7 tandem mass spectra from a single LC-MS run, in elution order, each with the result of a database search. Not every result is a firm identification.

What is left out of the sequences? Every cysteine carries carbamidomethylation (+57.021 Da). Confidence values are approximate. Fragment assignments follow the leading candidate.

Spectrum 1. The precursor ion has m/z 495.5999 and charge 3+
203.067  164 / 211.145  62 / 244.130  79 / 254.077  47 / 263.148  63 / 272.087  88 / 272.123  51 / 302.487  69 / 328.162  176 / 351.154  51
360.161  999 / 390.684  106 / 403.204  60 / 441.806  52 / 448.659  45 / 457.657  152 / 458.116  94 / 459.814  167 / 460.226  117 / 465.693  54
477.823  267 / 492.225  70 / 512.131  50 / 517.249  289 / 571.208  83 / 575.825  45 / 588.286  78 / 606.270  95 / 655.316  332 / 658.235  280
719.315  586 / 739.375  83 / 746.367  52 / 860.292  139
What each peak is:
403.204,y5+
460.226,y6+
517.249,y7+
588.286,y8+
Proposed peptide: LKPLTGEGTAGGGGGGR
Conf.: 90%
Chemical formula: C61H105N21O22
Error: +2.4 ppm
Source protein: Growth/differentiation factor 11 (GDF11, O95390)
Location: 200-216

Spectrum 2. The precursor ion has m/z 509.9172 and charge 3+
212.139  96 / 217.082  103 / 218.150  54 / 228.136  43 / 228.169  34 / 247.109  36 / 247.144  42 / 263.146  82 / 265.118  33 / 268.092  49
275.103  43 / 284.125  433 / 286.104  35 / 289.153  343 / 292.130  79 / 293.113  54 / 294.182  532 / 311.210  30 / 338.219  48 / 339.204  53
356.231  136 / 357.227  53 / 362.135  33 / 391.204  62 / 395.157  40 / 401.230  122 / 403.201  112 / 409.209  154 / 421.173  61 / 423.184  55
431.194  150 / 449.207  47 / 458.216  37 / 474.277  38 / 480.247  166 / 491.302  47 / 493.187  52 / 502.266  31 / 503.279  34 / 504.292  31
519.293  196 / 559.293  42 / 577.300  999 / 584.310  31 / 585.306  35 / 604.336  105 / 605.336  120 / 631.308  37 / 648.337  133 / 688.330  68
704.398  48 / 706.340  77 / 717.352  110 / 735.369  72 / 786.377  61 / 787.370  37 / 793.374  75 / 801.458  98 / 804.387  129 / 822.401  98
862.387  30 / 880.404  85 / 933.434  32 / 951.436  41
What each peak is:
217.082,internal ES
228.136,internal VQ
228.169,b2+
265.118,internal YE-CO
275.103,internal YE-H2O
284.125,internal PAD
289.153,y5++
292.130,internal QY
293.113,internal YE
294.182,y2+
338.219,b3-H2O+
339.204,b3-NH3+
356.231,b3+
409.209,y3+
421.173,internal QYE
431.194,internal PADF
480.247,y4+
491.302,a4+
502.266,b4-NH3+
519.293,b4+
559.293,y5-H2O+
577.300,y5+
631.308,b5-NH3+
648.337,b5+
688.330,y6-H2O+
706.340,y6+
717.352,b6-H2O+
735.369,b6+
793.374,y7+
804.387,b7-H2O+
822.401,b7+
880.404,y8+
933.434,b8-H2O+
951.436,b8+
Proposed peptide: KVQYESSEPADFK
Conf.: 99%
Chemical formula: C68H102N16O24
Error: +2.9 ppm
Source protein: Cadherin-2 (CDH2, P19022)
Location: 68-80

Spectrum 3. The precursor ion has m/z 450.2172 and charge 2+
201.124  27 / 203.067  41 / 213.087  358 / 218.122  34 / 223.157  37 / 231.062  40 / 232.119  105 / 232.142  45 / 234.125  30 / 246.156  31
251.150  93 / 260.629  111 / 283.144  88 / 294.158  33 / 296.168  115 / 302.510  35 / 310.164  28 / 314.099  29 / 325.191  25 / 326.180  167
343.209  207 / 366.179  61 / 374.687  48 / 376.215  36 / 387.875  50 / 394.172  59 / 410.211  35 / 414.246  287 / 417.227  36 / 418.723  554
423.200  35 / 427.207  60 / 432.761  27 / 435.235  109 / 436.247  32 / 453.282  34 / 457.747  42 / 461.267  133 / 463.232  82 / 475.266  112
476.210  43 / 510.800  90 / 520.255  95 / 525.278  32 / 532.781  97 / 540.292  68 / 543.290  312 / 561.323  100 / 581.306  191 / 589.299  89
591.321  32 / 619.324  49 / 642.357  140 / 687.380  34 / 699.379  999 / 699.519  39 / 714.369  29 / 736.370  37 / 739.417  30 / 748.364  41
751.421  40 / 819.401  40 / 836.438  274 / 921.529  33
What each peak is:
232.142,y2+
283.144,a2+
476.210,y4+
589.299,y5+
736.370,y6+
Proposed peptide: YFIEDGR
Conf.: 65%

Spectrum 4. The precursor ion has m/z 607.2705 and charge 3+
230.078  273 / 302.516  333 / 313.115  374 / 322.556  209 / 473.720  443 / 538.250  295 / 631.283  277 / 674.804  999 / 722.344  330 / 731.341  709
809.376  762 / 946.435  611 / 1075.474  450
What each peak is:
230.078,b3+
473.720,y8++
538.250,y9++
631.283,y10++
674.804,y11++
722.344,y6+
731.341,y12++
809.376,y7+
946.435,y8+
1075.474,y9+
Proposed peptide: GDGELSWEHSDGDIFR
Conf.: 99%
Chemical formula: C78H110N22O29
Error: +4.8 ppm
Source protein: Chordin-like protein 1 (CHRDL1, Q9BU40)
Location: 180-195

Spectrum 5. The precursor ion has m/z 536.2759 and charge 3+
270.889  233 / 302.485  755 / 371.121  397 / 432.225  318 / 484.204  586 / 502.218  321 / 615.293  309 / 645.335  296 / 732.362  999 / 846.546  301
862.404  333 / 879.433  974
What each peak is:
432.225,y3+
484.204,b5-H2O+
502.218,b5+
615.293,b6+
645.335,y5+
732.362,y6+
862.404,y7-NH3+
879.433,y7+
Proposed peptide: IDGDTIIFSNVQER
Conf.: 90%
Chemical formula: C69H111N19O25
Error: +3.7 ppm
Source protein: Neuronal cell adhesion molecule (NRCAM, Q92823)
Location: 412-425

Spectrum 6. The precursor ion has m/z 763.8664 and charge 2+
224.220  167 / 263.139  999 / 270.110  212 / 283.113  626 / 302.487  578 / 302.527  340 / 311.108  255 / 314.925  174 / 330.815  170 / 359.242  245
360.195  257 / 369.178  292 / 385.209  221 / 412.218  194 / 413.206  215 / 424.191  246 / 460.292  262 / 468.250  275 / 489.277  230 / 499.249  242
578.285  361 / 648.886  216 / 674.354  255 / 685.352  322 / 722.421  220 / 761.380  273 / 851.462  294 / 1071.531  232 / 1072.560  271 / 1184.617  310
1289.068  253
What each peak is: nothing assigned
Proposed peptide: none found

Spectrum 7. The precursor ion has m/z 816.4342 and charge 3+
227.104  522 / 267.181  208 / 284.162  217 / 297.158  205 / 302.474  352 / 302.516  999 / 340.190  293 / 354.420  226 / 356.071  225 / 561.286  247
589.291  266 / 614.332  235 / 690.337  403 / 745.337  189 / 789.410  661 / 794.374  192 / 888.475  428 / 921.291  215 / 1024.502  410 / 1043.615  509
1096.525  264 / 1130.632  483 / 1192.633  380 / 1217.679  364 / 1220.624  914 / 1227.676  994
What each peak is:
227.104,internal PE
561.286,b11++
589.291,y5+
614.332,y11++
690.337,y6+
789.410,y7+
888.475,y8+
1024.502,b10+
1192.633,a12+
1220.624,b12+
Proposed peptide: LETRPGPDGTPVPELVVTGELDR
Conf.: 90%
Chemical formula: C106H175N29O37
Error: +4.2 ppm
Source protein: Protocadherin-16 (DCHS1, Q96JQ0)
Location: 193-215

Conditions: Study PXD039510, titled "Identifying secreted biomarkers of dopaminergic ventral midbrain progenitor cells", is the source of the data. The sample derives from Homo sapiens. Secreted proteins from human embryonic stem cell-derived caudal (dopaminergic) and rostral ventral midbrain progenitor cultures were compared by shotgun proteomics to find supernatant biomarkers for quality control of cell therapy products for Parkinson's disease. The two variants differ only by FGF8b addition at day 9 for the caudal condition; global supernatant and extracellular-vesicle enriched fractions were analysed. Recorded for this sample: method: label-free LC-MS/MS, Q Exactive HF-X. The digest was prepared with trypsin. Spectra were acquired by HCD fragmentation.